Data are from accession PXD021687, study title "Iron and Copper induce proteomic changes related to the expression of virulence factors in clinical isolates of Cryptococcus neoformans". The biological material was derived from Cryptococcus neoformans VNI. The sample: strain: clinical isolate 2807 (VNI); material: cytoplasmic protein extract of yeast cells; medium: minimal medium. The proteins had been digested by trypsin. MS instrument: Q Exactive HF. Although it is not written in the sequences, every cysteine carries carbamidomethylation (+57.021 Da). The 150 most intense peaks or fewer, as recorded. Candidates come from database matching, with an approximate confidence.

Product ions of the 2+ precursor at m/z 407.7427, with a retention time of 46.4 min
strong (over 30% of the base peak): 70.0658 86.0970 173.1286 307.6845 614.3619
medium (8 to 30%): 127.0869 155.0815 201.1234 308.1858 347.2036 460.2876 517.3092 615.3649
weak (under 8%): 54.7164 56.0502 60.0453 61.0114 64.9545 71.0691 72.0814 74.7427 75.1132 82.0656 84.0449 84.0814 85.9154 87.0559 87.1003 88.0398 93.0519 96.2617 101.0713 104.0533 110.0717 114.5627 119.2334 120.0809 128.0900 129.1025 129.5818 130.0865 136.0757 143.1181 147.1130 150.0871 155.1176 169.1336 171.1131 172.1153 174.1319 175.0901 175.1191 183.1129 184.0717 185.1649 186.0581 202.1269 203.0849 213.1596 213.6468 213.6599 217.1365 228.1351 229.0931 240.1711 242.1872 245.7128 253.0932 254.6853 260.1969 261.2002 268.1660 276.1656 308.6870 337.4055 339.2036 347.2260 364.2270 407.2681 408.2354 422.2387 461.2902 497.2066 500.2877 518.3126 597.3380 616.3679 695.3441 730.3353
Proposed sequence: SLPGLATR
Estimated probability: 99%
Molecular formula: C35H63N11O11 | Theoretical neutral mass: 813.4709 Da | Precursor mass error: -0.0 ppm | Explained intensity: 83% | Bonds covered: 7 of 7 | Taxon: Cryptococcus neoformans | Measured neutral mass: 813.471 Da | Stretches of unproven order: none
Fragment matches: 307.6845 y6 2+ | 173.1286 a2 | 614.3619 y6 | 70.0658 immonium P | 86.0970 immonium L/I | 308.1858 y6 2+ isotope | 517.3092 y5 | 201.1234 b2 | 127.0869 PG-CO internal | 615.3649 y6 isotope | 155.0815 PG internal | 347.2036 y3 | 460.2876 y4 | 174.1319 a2 isotope | 518.3126 y5 isotope | 268.1660 LPG internal | 175.1191 y1 | 308.6870 y6 2+ 2nd isotope | 60.0453 a1 | 202.1269 b2 isotope | 461.2902 y4 isotope | 616.3679 y6 2nd isotope | 87.1003 immonium L/I isotope | 71.0691 immonium P isotope | 183.1129 b2-H2O | 128.0900 PG-CO internal isotope | 276.1656 y2 | 171.1131 GL internal | 597.3380 y6-NH3 | 143.1181 GL-CO internal | 339.2036 PGLA internal | 500.2877 y5-NH3 | 364.2270 y7 2+